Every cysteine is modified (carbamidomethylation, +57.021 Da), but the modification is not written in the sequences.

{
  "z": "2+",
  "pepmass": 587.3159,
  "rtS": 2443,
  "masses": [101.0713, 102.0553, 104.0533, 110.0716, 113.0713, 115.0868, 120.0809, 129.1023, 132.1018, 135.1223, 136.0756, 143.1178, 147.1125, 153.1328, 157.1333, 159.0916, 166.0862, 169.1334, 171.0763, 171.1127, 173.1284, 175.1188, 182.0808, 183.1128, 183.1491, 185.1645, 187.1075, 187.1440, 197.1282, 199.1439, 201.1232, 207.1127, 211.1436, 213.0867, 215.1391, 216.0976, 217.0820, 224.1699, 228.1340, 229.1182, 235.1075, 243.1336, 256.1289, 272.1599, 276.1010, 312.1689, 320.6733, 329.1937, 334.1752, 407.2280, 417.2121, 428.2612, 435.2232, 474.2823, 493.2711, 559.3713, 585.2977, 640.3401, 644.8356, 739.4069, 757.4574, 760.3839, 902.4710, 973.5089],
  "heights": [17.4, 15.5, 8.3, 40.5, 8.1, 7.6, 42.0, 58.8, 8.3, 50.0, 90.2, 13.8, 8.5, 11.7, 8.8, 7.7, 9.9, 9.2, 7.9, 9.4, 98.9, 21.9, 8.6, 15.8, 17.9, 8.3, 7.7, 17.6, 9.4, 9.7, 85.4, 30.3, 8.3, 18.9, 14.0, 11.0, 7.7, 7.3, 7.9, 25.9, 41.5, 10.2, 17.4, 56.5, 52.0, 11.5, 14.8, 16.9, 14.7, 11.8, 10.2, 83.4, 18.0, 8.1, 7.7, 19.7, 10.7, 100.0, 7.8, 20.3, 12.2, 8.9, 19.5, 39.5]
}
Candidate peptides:
* TVAYVPDVPGR 99%
Mass error: -1.5 ppm
Backbone bonds with an ion: 7 of 10
Source protein: Filamin-A (Flna, Q8BTM8)
Taxon: Mus musculus
Termini: one end was not made by the enzyme
Stretches of unproven order: T1-V2, P6-D7, P9-G10
Fragment assignments: {"640.3401": "y(6)", "173.1284": "a(2)", "136.0756": "immonium Y", "201.1232": "b(2)", "428.2612": "y(4)", "272.1599": "b(3)", "235.1075": "int. AY", "973.5089": "y(9)", "207.1127": "int. AY-CO", "175.1188": "y(1)", "739.4069": "y(7)", "902.4710": "y(8)", "213.0867": "int. PD", "435.2232": "b(4)", "329.1937": "y(3)", "183.1128": "b(2)-H2O", "320.6733": "y(6)++", "334.1752": "int. VAY", "143.1178": "int. VA-CO", "407.2280": "a(4)", "312.1689": "y(3)-NH3", "417.2121": "b(4)-H2O", "171.1127": "int. VA", "197.1282": "int. VP", "169.1334": "int. VP-CO"}

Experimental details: Source organism: Mus musculus. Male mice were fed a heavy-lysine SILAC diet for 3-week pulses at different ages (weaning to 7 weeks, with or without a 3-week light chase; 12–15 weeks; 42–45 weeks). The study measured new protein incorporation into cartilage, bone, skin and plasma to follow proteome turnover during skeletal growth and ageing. The sample: treatment: pulsed SILAC heavy lysine diet. Digestion: trypsin. The spectra were recorded with HCD fragmentation.